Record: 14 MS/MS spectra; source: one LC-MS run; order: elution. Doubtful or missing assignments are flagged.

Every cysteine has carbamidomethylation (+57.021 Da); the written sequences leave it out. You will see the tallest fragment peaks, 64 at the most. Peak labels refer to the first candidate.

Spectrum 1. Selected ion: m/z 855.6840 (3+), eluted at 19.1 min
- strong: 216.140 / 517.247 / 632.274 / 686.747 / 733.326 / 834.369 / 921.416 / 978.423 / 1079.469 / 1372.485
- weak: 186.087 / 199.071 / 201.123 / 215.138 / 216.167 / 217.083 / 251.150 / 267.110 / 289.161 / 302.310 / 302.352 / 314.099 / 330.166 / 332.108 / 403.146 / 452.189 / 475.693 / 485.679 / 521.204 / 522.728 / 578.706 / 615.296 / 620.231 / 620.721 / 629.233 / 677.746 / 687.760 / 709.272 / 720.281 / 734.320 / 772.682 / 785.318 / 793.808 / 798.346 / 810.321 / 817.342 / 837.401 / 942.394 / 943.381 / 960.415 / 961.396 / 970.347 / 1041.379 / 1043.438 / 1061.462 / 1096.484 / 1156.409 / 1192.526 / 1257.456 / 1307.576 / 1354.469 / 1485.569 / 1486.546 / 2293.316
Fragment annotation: y2 289.161 | y4 517.247 | y5 632.274 | y6 733.326 | y7 834.369 | y9 978.423 | y10 1079.469 | y12 1307.576 | b2 186.087 | b4 452.189 | b6 709.272 | b7 810.321 | b8 970.347 | b8(2+) 485.679 | b9 1041.379 | b9(2+) 521.204 | b10 1156.409 | b10(2+) 578.706 | b11 1257.456 | b11(2+) 629.233 | b12 1372.485 | b12(2+) 686.747 | b13 1485.569 | b14(2+) 793.808 | y7-NH3 817.342 | y9-H2O 960.415 | y9-NH3 961.396 | y10-H2O 1061.462 | b11-H2O(2+) 620.231 | b11-NH3(2+) 620.721 | b12-H2O 1354.469 | b12-H2O(2+) 677.746 | internal DT-H2O 199.071 | internal IT 215.138 | internal DT 217.083 | internal EH 267.110 | internal DTD-H2O 314.099 | internal TDI 330.166 | internal DTD 332.108 | internal ADTD 403.146
Proposed sequence: NAEHPCTCADTDITGSTTDNNNR selected as M+1 [leaning, 65%]; else NAEHPCTCADTDITGSTTN(deam)NNNR selected as M+1 [doubtful, 25%]

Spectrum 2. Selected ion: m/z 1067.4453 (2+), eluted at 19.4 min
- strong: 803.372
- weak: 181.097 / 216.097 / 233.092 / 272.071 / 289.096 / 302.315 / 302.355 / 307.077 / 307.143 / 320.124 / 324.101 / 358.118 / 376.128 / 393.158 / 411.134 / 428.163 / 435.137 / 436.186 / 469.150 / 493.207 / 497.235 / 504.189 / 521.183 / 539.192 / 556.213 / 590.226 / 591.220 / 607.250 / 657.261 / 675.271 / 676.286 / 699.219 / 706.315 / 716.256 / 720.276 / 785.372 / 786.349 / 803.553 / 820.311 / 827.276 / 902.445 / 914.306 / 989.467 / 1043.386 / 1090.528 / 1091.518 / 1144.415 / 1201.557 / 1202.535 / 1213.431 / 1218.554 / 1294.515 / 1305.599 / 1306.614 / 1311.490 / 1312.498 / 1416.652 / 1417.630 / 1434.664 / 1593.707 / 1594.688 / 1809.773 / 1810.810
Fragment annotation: y2 307.143 | y3 436.186 | y4 493.207 | y5 607.250 | y6 706.315 | y7 803.372 | y8 902.445 | y9 989.467 | y10 1090.528 | y12 1306.614 | y13 1434.664 | y14 1594.688 | y16 1809.773 | b2 324.101 | b3 411.134 | b4 539.192 | b5 699.219 | b6 827.276 | b7 914.306 | b9 1144.415 | y5-NH3 590.226 | y7-H2O 785.372 | y7-NH3 786.349 | y11-H2O 1201.557 | y11-NH3 1202.535 | y13-H2O 1416.652 | y13-NH3 1417.630 | b4-H2O 521.183 | b10-H2O 1213.431 | b11-H2O 1312.498 | internal SQ 216.097 | internal QC 289.096 | internal CSQ-H2O 358.118 | internal CSQ 376.128 | internal PVNGE 497.235 | internal SQCQ 504.189 | internal PVNGEC 657.261
Proposed sequence: YCSQCQSQ(deam)TSVPVNGECK selected as M+1 [fairly confident, 90%]
Modified residues: deamidation on Q8

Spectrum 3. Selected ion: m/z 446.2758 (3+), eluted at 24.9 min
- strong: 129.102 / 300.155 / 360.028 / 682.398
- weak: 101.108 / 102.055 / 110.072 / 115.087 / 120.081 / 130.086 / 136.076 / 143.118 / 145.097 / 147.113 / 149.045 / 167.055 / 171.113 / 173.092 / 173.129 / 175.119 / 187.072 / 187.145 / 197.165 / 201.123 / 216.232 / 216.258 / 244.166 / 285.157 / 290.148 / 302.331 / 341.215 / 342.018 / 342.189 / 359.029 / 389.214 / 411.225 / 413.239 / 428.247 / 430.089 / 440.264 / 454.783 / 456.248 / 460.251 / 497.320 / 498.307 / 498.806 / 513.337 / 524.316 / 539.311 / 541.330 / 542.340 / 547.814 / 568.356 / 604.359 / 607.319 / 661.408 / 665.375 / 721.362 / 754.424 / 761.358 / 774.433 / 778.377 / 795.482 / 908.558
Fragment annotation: y1 147.113 | y2 244.166 | y3 341.215 | y3(2+) 171.113 | y4 497.320 | y5 568.356 | y6 682.398 | y7 795.482 | y8 908.558 | y8(2+) 454.783 | y10(2+) 547.814 | y11(2+) 604.359 | b4 428.247 | b5 541.330 | b9(2+) 498.307 | y1-H2O 129.102 | y1-NH3 130.086 | y6-NH3 665.375 | y10-NH3(2+) 539.311 | b4-NH3 411.225 | b5-NH3 524.316 | a1 101.108 | a5 513.337 | prec-NH3(3+) 440.264 | internal IGE 300.155 | internal NAR 342.189 | internal IGEL 413.239 | imm E 102.055 | b9(2+)+i 498.806
Proposed sequence: KIGELLNARPPK selected as M+1 [confident, 99%]
Modified residues: none

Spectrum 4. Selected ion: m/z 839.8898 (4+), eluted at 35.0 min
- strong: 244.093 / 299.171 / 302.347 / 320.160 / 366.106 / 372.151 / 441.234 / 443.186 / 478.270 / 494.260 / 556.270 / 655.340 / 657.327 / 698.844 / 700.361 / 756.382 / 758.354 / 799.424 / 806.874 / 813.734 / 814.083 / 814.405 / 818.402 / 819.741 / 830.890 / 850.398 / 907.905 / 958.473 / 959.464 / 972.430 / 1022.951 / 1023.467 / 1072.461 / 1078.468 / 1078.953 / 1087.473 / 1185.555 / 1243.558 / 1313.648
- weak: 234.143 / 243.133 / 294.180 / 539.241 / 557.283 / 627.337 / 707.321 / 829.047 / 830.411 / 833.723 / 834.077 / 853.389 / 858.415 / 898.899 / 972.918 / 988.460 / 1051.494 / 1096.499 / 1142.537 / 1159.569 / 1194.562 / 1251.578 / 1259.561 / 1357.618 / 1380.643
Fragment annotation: y4 478.270 | y7 858.415 | y8 959.464 | y9 1096.499 | y11 1357.618 | y13(2+) 758.354 | y14(2+) 806.874 | y15(2+) 850.398 | y16(2+) 907.905 | y17(2+) 972.430 | y18(2+) 1022.951 | y19(2+) 1087.473 | y21(2+) 1194.562 | y22(3+) 829.047 | b2 244.093 | b3 372.151 | b4 443.186 | b5 556.270 | b6 655.340 | b7 756.382 | y16-H2O(2+) 898.899 | y19-H2O(2+) 1078.468 | y19-NH3(2+) 1078.953 | y21-H2O(2+) 1185.555 | b5-NH3 539.241 | b8-H2O 853.389 | b10-H2O 1051.494 | internal IE 243.133 | internal PTIE 441.234
Proposed sequence: DQQALVTDPTIETEDSPSANFHTHQDTMVK selected as M+1 [confident, 99%]
Modified residues: none

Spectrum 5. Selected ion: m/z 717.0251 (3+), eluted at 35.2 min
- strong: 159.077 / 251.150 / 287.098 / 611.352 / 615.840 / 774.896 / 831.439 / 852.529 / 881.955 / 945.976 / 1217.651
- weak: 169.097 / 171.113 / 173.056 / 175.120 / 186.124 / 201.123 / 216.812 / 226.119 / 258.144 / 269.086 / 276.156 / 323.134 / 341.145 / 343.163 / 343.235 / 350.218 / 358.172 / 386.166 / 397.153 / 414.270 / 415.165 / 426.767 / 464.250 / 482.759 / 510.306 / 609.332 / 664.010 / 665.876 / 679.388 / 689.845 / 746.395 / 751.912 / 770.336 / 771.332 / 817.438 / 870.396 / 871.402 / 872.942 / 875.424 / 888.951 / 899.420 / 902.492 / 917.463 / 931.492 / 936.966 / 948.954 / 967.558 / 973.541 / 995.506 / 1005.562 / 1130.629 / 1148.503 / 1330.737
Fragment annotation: y3 343.235 | y4 414.270 | y8 852.529 | y8(2+) 426.767 | y9 967.558 | y10 1130.629 | y11 1217.651 | y11(2+) 609.332 | y12 1330.737 | y12(2+) 665.876 | y14(2+) 751.912 | y15(2+) 817.438 | y16(2+) 881.955 | y17(2+) 931.492 | b2 173.056 | b3 287.098 | b4 386.166 | y16-H2O(2+) 872.942 | b3-H2O 269.086 | a4 358.172 | internal NVE 343.163 | internal PVNKA 510.306
Proposed sequence: GDNVEMATISYDPVNKAPVK selected as M+1 [confident, 99%]
Modified residues: none

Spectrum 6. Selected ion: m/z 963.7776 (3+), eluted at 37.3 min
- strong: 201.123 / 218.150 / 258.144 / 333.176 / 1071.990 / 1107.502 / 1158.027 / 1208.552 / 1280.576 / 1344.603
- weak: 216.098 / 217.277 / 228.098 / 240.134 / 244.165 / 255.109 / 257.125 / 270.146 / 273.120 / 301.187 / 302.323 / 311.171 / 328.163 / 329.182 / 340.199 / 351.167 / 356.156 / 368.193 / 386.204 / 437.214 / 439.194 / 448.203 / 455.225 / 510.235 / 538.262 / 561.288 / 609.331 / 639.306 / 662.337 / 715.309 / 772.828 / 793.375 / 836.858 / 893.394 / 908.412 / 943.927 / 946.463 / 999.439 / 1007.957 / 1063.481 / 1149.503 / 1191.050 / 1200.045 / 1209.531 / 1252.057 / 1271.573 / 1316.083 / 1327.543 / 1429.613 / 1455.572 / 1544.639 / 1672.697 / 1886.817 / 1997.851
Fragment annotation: y2 218.150 | y3 333.176 | y4 448.203 | y5 561.288 | y6 662.337 | y7 793.375 | y8 908.412 | y12 1429.613 | y12(2+) 715.309 | y13 1544.639 | y13(2+) 772.828 | y14 1672.697 | y14(2+) 836.858 | y15(2+) 893.394 | y16 1886.817 | y16(2+) 943.927 | y17(2+) 1007.957 | y18(2+) 1071.990 | y19(2+) 1107.502 | y20(2+) 1158.027 | y21(2+) 1208.552 | y22(2+) 1252.057 | y23(2+) 1280.576 | y24(2+) 1316.083 | y25(2+) 1344.603 | b2 201.123 | b3 258.144 | b4 329.182 | b5 386.204 | y17-NH3 1997.851 | y17-NH3(2+) 999.439 | y18-NH3(2+) 1063.481 | y20-NH3(2+) 1149.503 | y21-NH3(2+) 1200.045 | y23-H2O(2+) 1271.573 | b3-H2O 240.134 | b4-H2O 311.171 | b5-H2O 368.193 | b6-H2O 455.225 | a4 301.187 | internal AGS 216.098 | internal QQ 257.125 | internal GAGS 273.120 | internal AQQ 328.163
Proposed sequence: SLGAGSTTAQQTLQDSYRDDMTLDDAK selected as M+1 [confident, 99%]
Modified residues: none

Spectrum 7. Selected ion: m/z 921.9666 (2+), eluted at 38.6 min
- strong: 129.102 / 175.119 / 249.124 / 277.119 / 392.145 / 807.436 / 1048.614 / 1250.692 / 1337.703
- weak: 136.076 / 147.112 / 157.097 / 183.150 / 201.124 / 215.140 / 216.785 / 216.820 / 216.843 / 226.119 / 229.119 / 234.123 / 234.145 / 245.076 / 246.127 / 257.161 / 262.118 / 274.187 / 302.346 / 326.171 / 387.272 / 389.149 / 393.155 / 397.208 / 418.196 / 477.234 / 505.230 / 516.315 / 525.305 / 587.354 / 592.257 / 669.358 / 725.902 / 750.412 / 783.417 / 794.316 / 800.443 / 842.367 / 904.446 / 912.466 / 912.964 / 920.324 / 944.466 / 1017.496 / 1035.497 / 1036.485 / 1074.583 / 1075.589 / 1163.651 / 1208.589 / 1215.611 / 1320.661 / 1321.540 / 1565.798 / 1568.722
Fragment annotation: y1 175.119 | y2 274.187 | y3 387.272 | y4 516.315 | y5 587.354 | y6 750.412 | y7 807.436 | y9 1048.614 | y10 1163.651 | y11 1250.692 | y12 1337.703 | y12(2+) 669.358 | y13(2+) 725.902 | y14 1565.798 | y14(2+) 783.417 | b2 277.119 | b3 392.145 | b4 505.230 | b5 592.257 | b7 794.316 | b9 1035.497 | y2-NH3 257.161 | b9-H2O 1017.496 | a2 249.124 | a4 477.234 | prec-H2O(2+) 912.466 | prec-NH3(2+) 912.964 | internal IS 201.124 | internal DI 229.119 | internal ED 245.076 | internal SSDK 418.196 | imm Y 136.076
Proposed sequence: FEDISSDKLGYAEIVR selected as M+1 [confident, 99%]
Modified residues: none

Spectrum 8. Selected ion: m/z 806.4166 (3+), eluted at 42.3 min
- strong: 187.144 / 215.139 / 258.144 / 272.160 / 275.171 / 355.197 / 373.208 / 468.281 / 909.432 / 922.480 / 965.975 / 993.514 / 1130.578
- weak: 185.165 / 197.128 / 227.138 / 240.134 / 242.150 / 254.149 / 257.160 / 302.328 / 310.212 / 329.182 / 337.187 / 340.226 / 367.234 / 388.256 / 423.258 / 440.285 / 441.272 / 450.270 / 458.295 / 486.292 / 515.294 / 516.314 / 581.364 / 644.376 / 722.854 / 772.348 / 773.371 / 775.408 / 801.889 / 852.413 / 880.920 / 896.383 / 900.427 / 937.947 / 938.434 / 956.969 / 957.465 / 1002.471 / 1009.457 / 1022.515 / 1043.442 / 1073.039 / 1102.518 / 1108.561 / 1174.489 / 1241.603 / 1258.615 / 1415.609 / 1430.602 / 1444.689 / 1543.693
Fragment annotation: y2 275.171 | y3 388.256 | y4 516.314 | y5 644.376 | y6 775.408 | y7 922.480 | y8 993.514 | y9 1130.578 | y12 1444.689 | y12(2+) 722.854 | y13(2+) 773.371 | y14(2+) 801.889 | y15(2+) 852.413 | y16(2+) 880.920 | y17(2+) 909.432 | y18(2+) 965.975 | y19(2+) 1022.515 | y20(2+) 1073.039 | b3 272.160 | b4 373.208 | b5 486.292 | y2-H2O 257.160 | y2-NH3 258.144 | y10-NH3 1241.603 | y17-H2O(2+) 900.427 | y18-H2O(2+) 956.969 | y18-NH3(2+) 957.465 | b3-H2O 254.149 | b4-H2O 355.197 | b5-H2O 468.281 | b6-H2O 581.364 | a5 458.295 | internal LT-CO 187.144 | internal LT-H2O 197.128 | internal LT 215.139 | internal QI 242.150 | internal LGGT 329.182
Proposed sequence: TGLTILGGTGTGEQHAFMQQIQK selected as M+1 [confident, 98%]
Modified residues: none

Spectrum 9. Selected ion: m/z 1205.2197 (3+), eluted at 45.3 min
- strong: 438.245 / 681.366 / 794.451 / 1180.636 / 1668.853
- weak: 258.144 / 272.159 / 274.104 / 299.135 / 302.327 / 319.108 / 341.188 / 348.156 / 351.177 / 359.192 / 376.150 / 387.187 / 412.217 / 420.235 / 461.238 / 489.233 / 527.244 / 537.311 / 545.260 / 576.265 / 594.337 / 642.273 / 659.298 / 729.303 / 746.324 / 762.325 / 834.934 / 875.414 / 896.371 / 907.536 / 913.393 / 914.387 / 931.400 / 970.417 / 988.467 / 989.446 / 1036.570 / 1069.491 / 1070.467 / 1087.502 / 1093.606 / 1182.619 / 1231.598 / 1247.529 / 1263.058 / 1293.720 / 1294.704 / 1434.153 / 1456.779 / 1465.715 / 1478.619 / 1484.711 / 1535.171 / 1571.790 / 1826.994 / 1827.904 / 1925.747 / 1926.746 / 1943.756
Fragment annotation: y3 341.188 | y4 438.245 | y5 537.311 | y6 594.337 | y7 681.366 | y8 794.451 | y9 907.536 | y10 1036.570 | y11 1093.606 | y12 1180.636 | y13 1293.720 | y14 1456.779 | y15 1571.790 | y16 1668.853 | y16(2+) 834.934 | y24(2+) 1263.058 | b3 272.159 | b4 359.192 | b6 545.260 | b7 659.298 | b8 746.324 | b11 931.400 | b13 1087.502 | b14 1247.529 | b17 1478.619 | b21 1943.756 | y4-H2O 420.235 | b5-H2O 412.217 | b6-H2O 527.244 | b7-NH3 642.273 | b8-NH3 729.303 | b11-H2O 913.393 | b11-NH3 914.387 | b12-H2O 970.417 | b13-H2O 1069.491 | b13-NH3 1070.467 | b21-H2O 1925.747 | b21-NH3 1926.746 | internal GIS 258.144 | internal SAD 274.104 | internal CGT 319.108 | internal PDY 376.150 | internal ISAD 387.187 | internal PDYL 489.233 | internal PDYLS 576.265
Proposed sequence: TGISADNSGGAGVCSGSFCGTPDYLSGEIISGVPHGK selected as M+2 [confident, 99%]
Modified residues: only the fixed ones

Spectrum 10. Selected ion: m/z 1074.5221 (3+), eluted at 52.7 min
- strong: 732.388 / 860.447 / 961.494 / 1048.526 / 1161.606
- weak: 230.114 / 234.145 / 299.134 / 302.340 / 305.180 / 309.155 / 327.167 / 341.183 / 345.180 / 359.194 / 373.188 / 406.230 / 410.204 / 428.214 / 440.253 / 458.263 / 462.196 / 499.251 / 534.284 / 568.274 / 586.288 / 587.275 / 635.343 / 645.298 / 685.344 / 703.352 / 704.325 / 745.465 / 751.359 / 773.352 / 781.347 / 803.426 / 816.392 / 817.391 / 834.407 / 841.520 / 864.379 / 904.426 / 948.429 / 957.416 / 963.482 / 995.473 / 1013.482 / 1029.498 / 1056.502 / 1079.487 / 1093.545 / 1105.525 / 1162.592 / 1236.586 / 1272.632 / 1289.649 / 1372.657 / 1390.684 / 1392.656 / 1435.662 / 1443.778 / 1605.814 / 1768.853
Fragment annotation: y2 234.145 | y3 305.180 | y4 406.230 | y5 534.284 | y6 635.343 | y7 732.388 | y8 803.426 | y9 860.447 | y10 961.494 | y11 1048.526 | y12 1161.606 | y13 1289.649 | y16 1605.814 | y17 1768.853 | b4 345.180 | b5 458.263 | b8 703.352 | b9 834.407 | b10 948.429 | b11 1079.487 | y13-NH3 1272.632 | y27-H2O(2+) 1372.657 | b4-H2O 327.167 | b5-H2O 440.253 | b8-H2O 685.344 | b9-H2O 816.392 | internal QT 230.114 | internal ISSA 359.194 | internal PTQT 428.214 | internal PTQTA 499.251 | b9-H2O+i 817.391
Proposed sequence: AVSSISSAMNMATSLYSQTQLSTGAPTQTASK selected as M+2 [confident, 99%]
Modified residues: none

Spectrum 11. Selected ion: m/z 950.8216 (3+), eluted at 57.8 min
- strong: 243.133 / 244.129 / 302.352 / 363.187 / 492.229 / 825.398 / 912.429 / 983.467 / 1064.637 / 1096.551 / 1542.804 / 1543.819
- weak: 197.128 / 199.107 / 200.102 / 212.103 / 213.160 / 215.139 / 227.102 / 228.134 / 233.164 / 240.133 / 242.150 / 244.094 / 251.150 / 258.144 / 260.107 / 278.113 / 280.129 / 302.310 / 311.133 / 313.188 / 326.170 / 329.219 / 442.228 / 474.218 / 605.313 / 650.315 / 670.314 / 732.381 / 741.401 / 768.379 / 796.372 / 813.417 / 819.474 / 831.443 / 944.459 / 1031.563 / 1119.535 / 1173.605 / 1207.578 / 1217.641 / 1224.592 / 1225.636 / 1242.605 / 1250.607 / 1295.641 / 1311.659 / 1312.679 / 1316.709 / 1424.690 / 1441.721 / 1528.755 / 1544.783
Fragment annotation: y3 363.187 | y4 492.229 | y5 605.313 | y6 768.379 | y7 825.398 | y8 912.429 | y9 983.467 | y10 1096.551 | y12 1295.641 | y13 1424.690 | b2 258.144 | y4-H2O 474.218 | y11-NH3 1207.578 | b2-H2O 240.133 | internal AQ 200.102 | internal VL 213.160 | internal EL-CO 215.139 | internal NI 228.134 | internal LQ 242.150 | internal EL 243.133 | internal EN 244.094 | internal AQL 313.188 | internal NIDV 442.228
Proposed sequence: EKELLQENIDVLEAQLASGYLESEK selected as M+2 [fairly confident, 85%]; else EKELLQEN(deam)IDVLEAQLASGYLESEK selected as M+1 [doubtful, 10%]
Modified residues: none

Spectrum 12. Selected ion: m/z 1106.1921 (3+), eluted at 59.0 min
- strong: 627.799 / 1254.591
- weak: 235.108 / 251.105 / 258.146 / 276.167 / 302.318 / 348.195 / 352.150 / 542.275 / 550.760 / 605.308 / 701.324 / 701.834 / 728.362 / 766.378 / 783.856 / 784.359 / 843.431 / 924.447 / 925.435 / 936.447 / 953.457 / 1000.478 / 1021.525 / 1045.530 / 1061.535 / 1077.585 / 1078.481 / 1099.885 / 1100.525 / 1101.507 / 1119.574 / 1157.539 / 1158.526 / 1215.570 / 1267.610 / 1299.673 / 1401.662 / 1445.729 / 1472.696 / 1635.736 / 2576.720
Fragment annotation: y2 276.167 | y7 843.431 | y9 1100.525 | y9(2+) 550.760 | y10 1157.539 | y11 1254.591 | y11(2+) 627.799 | y12 1401.662 | y12(2+) 701.324 | y13 1472.696 | y14 1635.736 | b2 251.105 | b3 352.150 | b13(2+) 783.856 | internal YA 235.108 | b13(2+)+i 784.359
Proposed sequence: SYTYEFKDTIFNGIYAFPGPCGTYFVTR selected as M+2 [fairly confident, 85%]; else another sequence or form [doubtful, 15%]
Modified residues: only the fixed ones

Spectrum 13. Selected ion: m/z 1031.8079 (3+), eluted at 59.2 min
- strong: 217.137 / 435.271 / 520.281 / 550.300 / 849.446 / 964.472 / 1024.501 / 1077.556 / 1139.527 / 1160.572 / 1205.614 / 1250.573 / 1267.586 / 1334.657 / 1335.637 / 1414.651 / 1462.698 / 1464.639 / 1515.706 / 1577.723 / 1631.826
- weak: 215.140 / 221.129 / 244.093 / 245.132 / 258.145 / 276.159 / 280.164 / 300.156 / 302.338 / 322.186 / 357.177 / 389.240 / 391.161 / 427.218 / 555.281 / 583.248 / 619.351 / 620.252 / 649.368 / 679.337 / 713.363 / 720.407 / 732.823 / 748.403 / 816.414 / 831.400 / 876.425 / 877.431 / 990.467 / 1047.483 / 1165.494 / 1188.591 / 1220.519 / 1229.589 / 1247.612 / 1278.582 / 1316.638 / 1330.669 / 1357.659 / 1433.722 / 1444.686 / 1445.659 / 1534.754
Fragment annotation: y2 276.159 | y3 389.240 | y4 520.281 | y5 619.351 | y7 877.431 | y8 1024.501 | y9 1139.527 | y10 1267.586 | y11 1414.651 | y12 1515.706 | y16(2+) 964.472 | b2 245.132 | b9 1165.494 | b9(2+) 583.248 | b10 1278.582 | b12 1464.639 | b12(2+) 732.823 | b13 1577.723 | y2-H2O 258.145 | y10-NH3 1250.573 | a2 217.137 | internal IT 215.140 | internal NE 244.093 | internal LGE 300.156 | internal DQL 357.177 | internal FQD 391.161
Proposed sequence: IMNEYDRDQLGEITFQDFEEVMIEK selected as M+1 [confident, 99%]
Modified residues: none

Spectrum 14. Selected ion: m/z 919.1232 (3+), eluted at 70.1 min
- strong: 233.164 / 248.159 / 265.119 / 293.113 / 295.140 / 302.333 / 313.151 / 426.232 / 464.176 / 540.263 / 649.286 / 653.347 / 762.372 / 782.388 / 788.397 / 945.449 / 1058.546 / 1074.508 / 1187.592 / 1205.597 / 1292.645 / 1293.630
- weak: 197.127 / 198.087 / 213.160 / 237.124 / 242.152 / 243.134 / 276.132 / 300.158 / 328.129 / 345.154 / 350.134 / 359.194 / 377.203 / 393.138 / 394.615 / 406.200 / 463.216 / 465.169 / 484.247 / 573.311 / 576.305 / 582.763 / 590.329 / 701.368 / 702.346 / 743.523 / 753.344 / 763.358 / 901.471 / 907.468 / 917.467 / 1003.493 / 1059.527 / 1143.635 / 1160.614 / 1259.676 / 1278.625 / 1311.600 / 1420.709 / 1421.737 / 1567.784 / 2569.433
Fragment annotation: y2 248.159 | y3 377.203 | y4 540.263 | y5 653.347 | y6 782.388 | y7 945.449 | y8 1058.546 | y9 1205.597 | y10 1292.645 | y11 1420.709 | y12 1567.784 | b3 300.158 | b6 649.286 | b7 762.372 | b10 1074.508 | b11 1187.592 | y3-H2O 359.194 | y11-NH3(2+) 702.346 | internal EL 243.134 | internal YE-CO 265.119 | internal FQ 276.132 | internal YE 293.113 | internal PSQ-H2O 295.140 | internal PSQ 313.151 | internal GYE 350.134 | internal YEL 406.200 | internal LPSQ 426.232 | internal GYEL 463.216
Proposed sequence: LADGYELPSQLFQSFIYEIYETK selected as M+1 [confident, 99%]
Modified residues: none

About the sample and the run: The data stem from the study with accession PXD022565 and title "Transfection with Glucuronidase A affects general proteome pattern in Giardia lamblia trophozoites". The sample analysed here came from Giardia duodenalis assemblage B. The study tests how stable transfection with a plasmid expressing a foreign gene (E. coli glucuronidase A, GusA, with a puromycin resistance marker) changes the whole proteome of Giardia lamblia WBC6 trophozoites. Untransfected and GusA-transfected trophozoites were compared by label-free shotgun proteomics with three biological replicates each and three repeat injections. Proteins were subjected to digestion with trypsin. Recorded with HCD fragmentation (instrument: Q Exactive HF).